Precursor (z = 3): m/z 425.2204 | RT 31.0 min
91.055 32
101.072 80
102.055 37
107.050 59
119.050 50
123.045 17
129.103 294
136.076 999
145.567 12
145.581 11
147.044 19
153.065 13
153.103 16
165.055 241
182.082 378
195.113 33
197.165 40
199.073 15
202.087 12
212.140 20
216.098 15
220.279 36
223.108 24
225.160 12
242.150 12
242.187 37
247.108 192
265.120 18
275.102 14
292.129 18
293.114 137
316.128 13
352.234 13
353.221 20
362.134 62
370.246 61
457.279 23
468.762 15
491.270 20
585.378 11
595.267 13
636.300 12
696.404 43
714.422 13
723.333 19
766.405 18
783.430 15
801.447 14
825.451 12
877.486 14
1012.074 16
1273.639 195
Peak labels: 182.082 -> y1; 242.187 -> b2; 370.246 -> b3; 457.279 -> b4; 585.378 -> b5; 714.422 -> b6; 877.486 -> b7; 292.129 -> y2-H2O; 293.114 -> y2-NH3; 225.160 -> b2-NH3; 352.234 -> b3-H2O; 353.221 -> b3-NH3; 696.404 -> b6-H2O; 1273.639 -> p; 216.098 -> internal QS; 242.150 -> internal LQ; 101.072 -> imm. Q; 102.055 -> imm. E; 136.076 -> imm. Y
Hits:
  KLQSKEYSQY	99%
Precursor error: +3.4 ppm | Share of listed intensity explained: 60% | From protein: ATP-dependent RNA helicase DHX15 (DHX15, O43143) | Organism: Homo sapiens | Measured neutral mass: 1272.639 Da

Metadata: The sample material stems from Homo sapiens. Sample details: extract: MHC class I immunoprecipitated peptides. No protease step here; the peptides were measured undigested. What were the spectra measured on? orbitrap.